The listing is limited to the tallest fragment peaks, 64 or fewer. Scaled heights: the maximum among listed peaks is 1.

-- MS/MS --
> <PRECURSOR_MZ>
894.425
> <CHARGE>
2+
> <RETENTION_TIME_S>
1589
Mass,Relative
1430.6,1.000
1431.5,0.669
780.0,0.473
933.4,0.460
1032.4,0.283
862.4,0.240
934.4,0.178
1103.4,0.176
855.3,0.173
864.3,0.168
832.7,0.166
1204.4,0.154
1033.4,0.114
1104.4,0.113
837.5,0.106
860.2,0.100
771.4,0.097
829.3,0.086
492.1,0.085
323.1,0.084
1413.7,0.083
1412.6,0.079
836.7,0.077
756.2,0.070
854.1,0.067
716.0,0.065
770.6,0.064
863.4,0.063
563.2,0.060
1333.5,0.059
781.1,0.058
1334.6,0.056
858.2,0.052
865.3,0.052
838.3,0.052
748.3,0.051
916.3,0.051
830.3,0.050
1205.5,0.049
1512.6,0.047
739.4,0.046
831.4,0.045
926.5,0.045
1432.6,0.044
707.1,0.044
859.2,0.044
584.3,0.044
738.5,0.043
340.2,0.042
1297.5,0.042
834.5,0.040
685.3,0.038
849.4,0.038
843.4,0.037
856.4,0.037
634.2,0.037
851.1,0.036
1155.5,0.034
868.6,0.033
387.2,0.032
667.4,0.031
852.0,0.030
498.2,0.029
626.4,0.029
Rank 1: NDKPETAVANNAASEEK
How sure: firm
Elemental formula: C72H118N22O31 | Calculated monoisotopic mass: 1786.8333 Da | Matched intensity: 72% | Cleavages seen: 14 of 16 | Measured neutral mass: 1786.835 Da
Peak assignments: 340.2 is b_3-H2O | 387.2 is y_3-H2O | 492.1 is y_4 | 563.2 is y_5 | 584.3 is b_5 | 634.2 is y_6 | 685.3 is b_6 | 739.4 is b_7-NH3 | 748.3 is y_7 | 756.2 is b_7 | 780.0 is y_15 2+ | 837.5 is y_16 2+ | 855.3 is b_8 | 856.4 is b_8 M+1 | 862.4 is y_8 | 863.4 is y_8 M+1 | 916.3 is y_9-NH3 | 933.4 is y_9 | 934.4 is y_9 M+1 | 1032.4 is y_10 | 1033.4 is y_10 M+1 | 1103.4 is y_11 | 1104.4 is y_11 M+1 | 1204.4 is y_12 | 1205.5 is y_12 M+1 | 1333.5 is y_13 | 1334.6 is y_13 M+1 | 1412.6 is y_14-H2O | 1430.6 is y_14 | 1431.5 is y_14 M+1 | 1512.6 is b_15

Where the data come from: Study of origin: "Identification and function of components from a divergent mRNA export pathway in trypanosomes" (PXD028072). Sample origin: Trypanosoma cruzi Dm28c. Digestion protease: trypsin. Which instrument? LTQ Orbitrap XL ETD. Fragment m/z values are accurate only to about 0.5.